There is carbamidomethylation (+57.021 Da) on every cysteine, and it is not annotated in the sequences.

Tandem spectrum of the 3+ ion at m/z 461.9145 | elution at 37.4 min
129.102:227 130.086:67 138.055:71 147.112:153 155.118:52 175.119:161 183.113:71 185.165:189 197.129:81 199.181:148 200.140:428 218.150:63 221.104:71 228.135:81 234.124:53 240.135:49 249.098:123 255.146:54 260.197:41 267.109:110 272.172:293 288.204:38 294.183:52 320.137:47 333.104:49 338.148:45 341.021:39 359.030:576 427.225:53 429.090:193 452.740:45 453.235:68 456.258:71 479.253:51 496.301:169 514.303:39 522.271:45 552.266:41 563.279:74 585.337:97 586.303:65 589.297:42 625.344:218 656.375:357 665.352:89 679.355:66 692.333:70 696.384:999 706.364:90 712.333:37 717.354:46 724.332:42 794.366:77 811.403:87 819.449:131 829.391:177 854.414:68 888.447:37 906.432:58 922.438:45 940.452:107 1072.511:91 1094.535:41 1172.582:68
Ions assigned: y1-H2O at 129.10 | y1-NH3 at 130.09 | y1 at 147.11 | a2 at 185.17 | y2-H2O at 200.14 | y2 at 218.15 | y8^2+ at 479.25 | y5 at 563.28 | y10^2+ at 586.30 | y6 at 692.33 | y7 at 829.39 | y8-NH3 at 940.45 | y9 at 1072.51
Suggested sequence: VIVDKHEDVMAK
How sure: high, 90%
Modifications: none | Matched intensity: 24% | Precursor neutral mass: 1382.722 Da

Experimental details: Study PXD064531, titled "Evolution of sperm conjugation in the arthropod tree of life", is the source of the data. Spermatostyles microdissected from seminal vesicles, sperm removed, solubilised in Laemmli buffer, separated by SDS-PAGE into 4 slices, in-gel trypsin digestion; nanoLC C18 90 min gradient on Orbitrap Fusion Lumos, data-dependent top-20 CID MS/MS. The sample: organism: Cuerna striata; material: spermatostyles (pooled from several males); extract: SDS-PAGE gel slice, in-gel tryptic digest; fraction: gel slice 2. Cleavage enzyme: trypsin. Measured on Orbitrap Fusion Lumos.